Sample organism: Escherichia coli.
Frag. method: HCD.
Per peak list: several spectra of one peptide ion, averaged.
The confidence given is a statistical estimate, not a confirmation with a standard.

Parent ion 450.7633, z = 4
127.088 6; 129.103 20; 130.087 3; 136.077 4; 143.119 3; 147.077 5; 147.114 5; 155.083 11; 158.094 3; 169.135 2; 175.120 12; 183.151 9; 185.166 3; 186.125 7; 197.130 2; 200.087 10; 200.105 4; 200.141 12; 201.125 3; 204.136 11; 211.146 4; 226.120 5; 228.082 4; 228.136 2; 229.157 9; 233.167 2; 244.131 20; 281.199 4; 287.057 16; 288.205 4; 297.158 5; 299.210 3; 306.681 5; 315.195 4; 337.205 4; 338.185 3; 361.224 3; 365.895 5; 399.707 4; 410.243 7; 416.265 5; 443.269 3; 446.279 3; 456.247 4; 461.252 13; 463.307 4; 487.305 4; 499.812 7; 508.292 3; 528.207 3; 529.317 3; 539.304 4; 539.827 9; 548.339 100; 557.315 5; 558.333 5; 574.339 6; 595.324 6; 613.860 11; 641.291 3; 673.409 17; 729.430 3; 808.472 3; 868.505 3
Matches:
* GKLFQMPIRELAQLR - confident
Modified residues: none
Molecular formula: C81H138N24O20S
Calculated mass: 1799.0240 Da
Explained intensity: 45%
Order not fixed by the main ion series: G1-K2, E10-L11
Explained peaks:
- y1-NH3, 158.09
- y1, 175.12
- internal-PI-CO, 183.15
- b2, 186.13
- internal-AQ, 200.11
- internal-PI, 211.15
- b3-H2O, 281.20
- y2, 288.21
- b3, 299.21
- y9+++, 365.90
- y3, 416.27
- y7++, 443.27
- b4, 446.28
- y4, 487.31
- y8++, 499.81
- y9-NH3++, 539.83
- y9++, 548.34
- b5-NH3, 557.32
- b5, 574.34
- y10++, 613.86
- y6, 729.43
- y7-NH3, 868.51